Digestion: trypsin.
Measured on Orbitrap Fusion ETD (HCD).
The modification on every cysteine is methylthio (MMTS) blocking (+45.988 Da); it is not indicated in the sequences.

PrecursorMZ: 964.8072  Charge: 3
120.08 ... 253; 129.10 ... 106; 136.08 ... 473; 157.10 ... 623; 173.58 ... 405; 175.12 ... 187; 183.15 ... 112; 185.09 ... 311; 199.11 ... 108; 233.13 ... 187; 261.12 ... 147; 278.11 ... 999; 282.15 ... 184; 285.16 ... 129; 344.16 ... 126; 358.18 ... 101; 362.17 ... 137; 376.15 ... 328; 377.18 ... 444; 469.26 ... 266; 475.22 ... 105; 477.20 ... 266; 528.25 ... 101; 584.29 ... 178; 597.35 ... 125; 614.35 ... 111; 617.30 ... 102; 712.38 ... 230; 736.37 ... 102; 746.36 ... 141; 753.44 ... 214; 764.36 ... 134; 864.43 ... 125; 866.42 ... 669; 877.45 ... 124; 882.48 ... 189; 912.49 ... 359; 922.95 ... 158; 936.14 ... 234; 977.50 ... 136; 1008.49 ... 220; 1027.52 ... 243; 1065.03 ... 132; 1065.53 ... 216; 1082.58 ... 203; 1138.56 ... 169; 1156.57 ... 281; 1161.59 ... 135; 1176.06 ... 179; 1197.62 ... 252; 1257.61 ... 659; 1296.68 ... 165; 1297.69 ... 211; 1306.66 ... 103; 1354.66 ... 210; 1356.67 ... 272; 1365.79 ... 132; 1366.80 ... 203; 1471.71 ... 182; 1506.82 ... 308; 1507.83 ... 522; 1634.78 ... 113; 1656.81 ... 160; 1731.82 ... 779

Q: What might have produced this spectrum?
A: SPPYTAFLGNLPYDVTEDSIKDFFR - almost certain, 99%

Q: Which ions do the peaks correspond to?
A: 120.08 is immonium F, 136.08 is immonium Y, 157.10 is a(2)+, 175.12 is y(1)+, 185.09 is b(2)+, 233.13 is int(PY-CO), 261.12 is int(PY), 282.15 is b(3)+, 285.16 is int(LGN), 344.16 is int(PYT-H2O), 358.18 is int(PPY), 362.17 is int(PYT), 376.15 is int(PYD), 469.26 is y(3)+, 475.22 is int(PYDV), 528.25 is b(5)-H2O+, 584.29 is y(4)+, 617.30 is b(6)+, 712.38 is y(5)+, 736.37 is y(12)++, 746.36 is b(7)-H2O+, 764.36 is b(7)+, 866.42 is y(14)++, 877.45 is b(8)+, 912.49 is y(7)+, 922.95 is y(15)++, 1008.49 is y(17)++, 1027.52 is y(8)+, 1065.03 is y(18)++, 1065.53 is y(18)++ isotope, 1138.56 is y(19)++, 1156.57 is y(9)+, 1161.59 is b(11)+, 1257.61 is y(10)+, 1354.66 is y(23)++, 1356.67 is y(11)+, 1471.71 is y(12)+, 1634.78 is y(13)+, 1731.82 is y(14)+

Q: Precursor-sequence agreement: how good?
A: The calculated value is m/z 964.8079, and the resulting error is -0.7 ppm.

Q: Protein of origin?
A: Eukaryotic translation initiation factor 4B (Eif4b, Q8BGD9), residues 93 to 117.

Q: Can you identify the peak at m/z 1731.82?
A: The peak at m/z 1731.82 is the ion y(14)+, which here means the last 14 residues (PYDVTEDSIKDFFR), charge 1+.

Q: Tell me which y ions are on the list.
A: y1, y3, y4, y5, y7, y8, y9, y10, y11, y12, y13, y14, y15, y17, y18, y19 and y23.